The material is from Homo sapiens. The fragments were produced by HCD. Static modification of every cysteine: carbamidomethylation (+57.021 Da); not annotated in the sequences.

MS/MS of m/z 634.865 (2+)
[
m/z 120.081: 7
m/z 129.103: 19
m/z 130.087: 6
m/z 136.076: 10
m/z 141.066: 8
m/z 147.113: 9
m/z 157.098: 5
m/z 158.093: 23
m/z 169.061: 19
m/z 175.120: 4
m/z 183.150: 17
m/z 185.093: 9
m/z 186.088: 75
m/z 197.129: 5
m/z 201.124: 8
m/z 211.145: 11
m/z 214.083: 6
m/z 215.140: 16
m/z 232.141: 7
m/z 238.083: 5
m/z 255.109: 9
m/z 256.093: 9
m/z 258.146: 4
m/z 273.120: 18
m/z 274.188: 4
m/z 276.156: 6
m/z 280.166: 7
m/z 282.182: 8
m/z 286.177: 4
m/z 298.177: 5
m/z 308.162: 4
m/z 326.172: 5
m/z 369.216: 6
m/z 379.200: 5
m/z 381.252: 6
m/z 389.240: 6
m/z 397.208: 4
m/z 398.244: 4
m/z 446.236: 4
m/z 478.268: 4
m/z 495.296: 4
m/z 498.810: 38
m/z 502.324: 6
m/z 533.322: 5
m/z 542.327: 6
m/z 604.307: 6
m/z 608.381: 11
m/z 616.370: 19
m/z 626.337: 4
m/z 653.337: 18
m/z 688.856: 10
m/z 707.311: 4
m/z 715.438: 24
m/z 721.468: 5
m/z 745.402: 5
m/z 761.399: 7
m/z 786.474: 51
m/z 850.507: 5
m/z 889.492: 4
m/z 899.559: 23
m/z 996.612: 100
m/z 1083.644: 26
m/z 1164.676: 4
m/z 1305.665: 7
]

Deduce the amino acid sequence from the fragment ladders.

Precursor record: m/z 634.865 | charge 2+ | neutral mass 1267.715 Da.

The y ions, taken from the C-terminus, build up from water plus a proton (19.018):
y1 147.113: +128.095 = K
y2 276.156: +129.043 = E
y3 389.240: +113.084 = L/I
y4 502.324: +113.084 = L/I
y5 616.370: +114.046 = N
y6 715.438: +99.068 = V
y7 786.474: +71.036 = A
y8 899.559: +113.085 = L/I
y9 996.612: +97.053 = P
y10 1083.644: +87.032 = S
Remaining mass between the last y ion and MH+: 185.08 = perhaps A + N, or G + Q (order unknown)

b series, read from the N-terminus, starting from a proton (1.007):
b2 186.088: +185.081 = perhaps A + N, or G + Q (order unknown)
b3 273.120: +87.032 = S

Sequence with mass gaps: {185.081}SPLAVNLLEK. Leu and Ile weigh the same, so both are written L.

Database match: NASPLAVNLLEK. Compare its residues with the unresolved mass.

185.081 Da is NA, whose residues add up to 185.080.
The whole peptide comes to 1267.714 Da, against 1267.715 measured.

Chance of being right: 0.99
What each peak is: 129.103 (y1-H2O) | 130.087 (y1-NH3) | 147.113 (y1) | 157.098 (int. SP-CO) | 158.093 (a2) | 169.061 (b2-NH3) | 183.150 (int. PL-CO) | 185.093 (int. SP) | 186.088 (b2) | 211.145 (int. PL) | 255.109 (b3-H2O) | 256.093 (b3-NH3) | 258.146 (y2-H2O) | 273.120 (b3) | 276.156 (y2) | 280.166 (int. SPL-H2O) | 282.182 (int. PLA) | 298.177 (int. SPL) | 369.216 (int. ASPL) | 381.252 (int. PLAV) | 389.240 (y3) | 398.244 (int. LAVN) | 495.296 (int. PLAVN) | 498.810 (y9++) | 502.324 (y4) | 533.322 (y10-H2O++) | 542.327 (y10++) | 608.381 (int. PLAVNL) | 616.370 (y5) | 715.438 (y6) | 786.474 (y7) | 899.559 (y8) | 996.612 (y9) | 1083.644 (y10)